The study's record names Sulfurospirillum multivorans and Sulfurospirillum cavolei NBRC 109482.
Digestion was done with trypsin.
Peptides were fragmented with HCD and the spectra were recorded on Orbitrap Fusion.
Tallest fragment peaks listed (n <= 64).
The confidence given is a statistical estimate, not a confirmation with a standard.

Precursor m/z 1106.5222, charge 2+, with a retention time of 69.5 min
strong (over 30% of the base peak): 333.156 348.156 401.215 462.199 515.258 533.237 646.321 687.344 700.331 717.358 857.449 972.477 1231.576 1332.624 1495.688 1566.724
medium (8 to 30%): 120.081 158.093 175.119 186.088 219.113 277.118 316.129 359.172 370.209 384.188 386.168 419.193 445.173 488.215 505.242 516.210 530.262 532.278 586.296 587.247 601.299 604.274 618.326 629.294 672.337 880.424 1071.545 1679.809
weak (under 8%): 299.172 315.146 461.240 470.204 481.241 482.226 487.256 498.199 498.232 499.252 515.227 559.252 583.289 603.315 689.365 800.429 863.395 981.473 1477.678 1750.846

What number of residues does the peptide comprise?
Length: 20 residues.

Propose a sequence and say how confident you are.
NAFEALAYTC[Carbamidomethyl]VDGITANPER
Confidence: secure, 99%

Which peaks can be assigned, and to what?
120.08 is immonium F, 158.09 is a2, 175.12 is y1, 186.09 is b2, 219.11 is internal-AF, 277.12 is internal-FE, 315.15 is b3-H2O, 316.13 is b3-NH3, 333.16 is b3, 348.16 is internal-AFE, 384.19 is y3-NH3, 401.22 is y3, 419.19 is internal-AFEA, 445.17 is b4-NH3, 461.24 is internal-FEAL, 462.20 is b4, 498.23 is y4-NH3, 505.24 is a5, 515.23 is b5-H2O, 515.26 is y4, 516.21 is b5-NH3, 533.24 is b5, 586.30 is y5, 618.33 is a6, 629.29 is b6-NH3, 646.32 is b6, 687.34 is y6, 689.37 is a7, 700.33 is b7-NH3, 717.36 is b7, 800.43 is y7, 857.45 is y8, 863.40 is b8-NH3, 880.42 is b8, 972.48 is y9, 981.47 is b9, 1071.55 is y10, 1231.58 is y11, 1332.62 is y12, 1477.68 is y13-H2O, 1495.69 is y13, 1566.72 is y14, 1679.81 is y15, 1750.85 is y16

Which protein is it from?
Aspartate ammonia-lyase (aspA2, A0AA86E0R0, Sulfurospirillum multivorans), residues 378 to 397.

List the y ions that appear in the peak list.
y1, y3, y4, y5, y6, y7, y8, y9, y10, y11, y12, y13, y14, y15 and y16.

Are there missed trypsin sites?
Count: 0.

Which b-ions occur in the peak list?
b2, b3, b4, b5, b6, b7, b8 and b9.